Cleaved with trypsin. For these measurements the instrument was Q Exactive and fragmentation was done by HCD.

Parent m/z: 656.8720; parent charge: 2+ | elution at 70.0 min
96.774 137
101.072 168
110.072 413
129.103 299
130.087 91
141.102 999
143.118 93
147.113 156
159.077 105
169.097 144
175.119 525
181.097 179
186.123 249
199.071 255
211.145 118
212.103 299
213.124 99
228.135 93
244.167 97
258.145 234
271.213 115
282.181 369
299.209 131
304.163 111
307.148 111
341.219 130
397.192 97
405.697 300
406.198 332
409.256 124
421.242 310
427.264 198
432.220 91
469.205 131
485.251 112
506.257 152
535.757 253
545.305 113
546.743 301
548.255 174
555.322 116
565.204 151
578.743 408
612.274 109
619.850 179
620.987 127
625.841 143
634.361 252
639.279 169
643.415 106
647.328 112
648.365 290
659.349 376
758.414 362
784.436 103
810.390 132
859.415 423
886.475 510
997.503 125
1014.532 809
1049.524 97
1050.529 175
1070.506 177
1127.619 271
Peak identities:
immonium Q	101.072
y1	175.119
b1	186.123
a2	271.213
b2-NH3	282.181
b2	299.209
y2	304.163
b3-H2O	409.256
b3	427.264
y3	432.220
y4	545.305
b4	555.322
prec-NH3(2+)	648.365
y5	659.349
y6	758.414
y7	886.475
y8-NH3	997.503
y8	1014.532
y9	1127.619
Top hit: [Carbamidomethyl]-KLQQVNLQER [0.80]; alternatively K[Carbamidomethyl]LQQVNLQER [0.05]
The peaks do not settle the modification site.
Measured neutral mass: 1311.729 Da